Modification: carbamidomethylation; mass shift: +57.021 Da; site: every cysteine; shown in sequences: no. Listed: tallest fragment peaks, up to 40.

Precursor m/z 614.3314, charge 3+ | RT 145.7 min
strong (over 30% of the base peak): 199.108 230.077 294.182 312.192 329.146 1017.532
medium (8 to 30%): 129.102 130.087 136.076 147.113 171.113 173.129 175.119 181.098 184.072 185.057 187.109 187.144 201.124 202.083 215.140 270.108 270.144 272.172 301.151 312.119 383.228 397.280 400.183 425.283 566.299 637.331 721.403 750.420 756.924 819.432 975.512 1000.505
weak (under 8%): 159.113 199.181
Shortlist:
1. NDVAPTIIPTPMYRPR: very likely, 90%
Mods: none
Precursor error: +3.2 ppm
Bond coverage: 7 of 15
Protein match: Cadherin-3 (CDH3, P22223)
Position in protein: 732-747
Organism: Homo sapiens
Precursor neutral mass: 1839.972 Da
Order not shown by the fragments: N1-D2, P5-I8, P9-T10, P11-R14
Assignments: {"b2": 230.077, "b3": 329.146, "y8": 1017.532, "int(PTI)": 312.192, "int(PTI-H2O)": 294.182, "int(PT)": 199.108, "int(PT-H2O)": 181.098, "y8-NH3": 1000.505, "a2": 202.083, "int(VA)": 171.113, "y12^2": 721.403, "b3-NH3": 312.119, "y1": 175.119, "y6": 819.432, "imm Y": 136.076, "y2": 272.172, "a3": 301.151, "int(APT)": 270.144, "int(APTI)": 383.228, "int(TI-CO)": 187.144, "int(TI)": 215.140, "b4": 400.183, "y13^2": 756.924}

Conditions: Species: Homo sapiens. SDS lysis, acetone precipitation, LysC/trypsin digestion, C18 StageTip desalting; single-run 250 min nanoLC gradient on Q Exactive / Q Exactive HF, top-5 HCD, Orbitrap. Sample details: material: cell line; strain: CAOV3. Cleavage enzyme: trypsin. Peptides were fragmented with HCD.